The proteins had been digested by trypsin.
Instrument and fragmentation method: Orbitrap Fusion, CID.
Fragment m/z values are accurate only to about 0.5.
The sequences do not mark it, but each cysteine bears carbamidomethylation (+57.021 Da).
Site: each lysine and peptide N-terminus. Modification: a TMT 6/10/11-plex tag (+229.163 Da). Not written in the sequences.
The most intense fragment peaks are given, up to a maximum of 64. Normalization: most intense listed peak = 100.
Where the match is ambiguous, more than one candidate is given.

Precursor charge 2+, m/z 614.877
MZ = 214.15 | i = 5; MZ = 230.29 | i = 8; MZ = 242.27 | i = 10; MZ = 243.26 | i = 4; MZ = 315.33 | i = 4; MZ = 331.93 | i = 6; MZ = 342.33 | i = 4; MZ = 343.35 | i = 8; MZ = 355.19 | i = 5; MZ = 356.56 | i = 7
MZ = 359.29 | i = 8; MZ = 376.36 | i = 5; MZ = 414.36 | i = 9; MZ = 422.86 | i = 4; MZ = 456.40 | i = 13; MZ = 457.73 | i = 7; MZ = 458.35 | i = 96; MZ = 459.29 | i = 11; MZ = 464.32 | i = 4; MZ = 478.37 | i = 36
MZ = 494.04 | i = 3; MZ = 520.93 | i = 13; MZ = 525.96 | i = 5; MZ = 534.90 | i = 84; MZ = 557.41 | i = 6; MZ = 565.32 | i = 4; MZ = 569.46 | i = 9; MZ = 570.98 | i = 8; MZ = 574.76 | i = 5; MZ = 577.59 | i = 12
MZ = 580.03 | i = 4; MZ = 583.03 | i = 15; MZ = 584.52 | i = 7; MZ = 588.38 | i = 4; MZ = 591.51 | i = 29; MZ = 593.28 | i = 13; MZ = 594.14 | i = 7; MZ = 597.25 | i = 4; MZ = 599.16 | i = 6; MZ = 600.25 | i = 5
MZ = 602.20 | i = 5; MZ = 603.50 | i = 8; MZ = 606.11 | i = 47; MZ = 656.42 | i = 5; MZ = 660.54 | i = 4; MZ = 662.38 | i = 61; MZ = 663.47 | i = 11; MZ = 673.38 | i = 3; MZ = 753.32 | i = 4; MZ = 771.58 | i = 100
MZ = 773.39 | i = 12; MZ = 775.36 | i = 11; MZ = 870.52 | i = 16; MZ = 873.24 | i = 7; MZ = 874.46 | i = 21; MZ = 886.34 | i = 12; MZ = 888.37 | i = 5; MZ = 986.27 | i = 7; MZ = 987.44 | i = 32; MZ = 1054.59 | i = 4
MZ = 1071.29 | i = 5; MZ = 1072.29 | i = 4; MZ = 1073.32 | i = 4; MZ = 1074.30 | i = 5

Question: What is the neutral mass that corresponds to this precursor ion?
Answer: 1227.739 Da = 2 × (m/z − 1.00728).

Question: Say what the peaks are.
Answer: 315.33 a1 | 343.35 b1 | 359.29 y3 | 456.40 b2 | 458.35 y4 | 459.29 y4 isotope | 569.46 b3 | 606.11 p-18^2+ | 656.42 b4 | 771.58 b5 | 773.39 y7 | 870.52 b6 | 1054.59 b8

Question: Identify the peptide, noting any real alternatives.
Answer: IIISDVPSR (0.99)

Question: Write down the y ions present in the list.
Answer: y3, y4 and y7.

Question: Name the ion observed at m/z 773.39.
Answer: m/z 773.39 is identified as y7, representing the last 7 residues (ISDVPSR), charge 1+.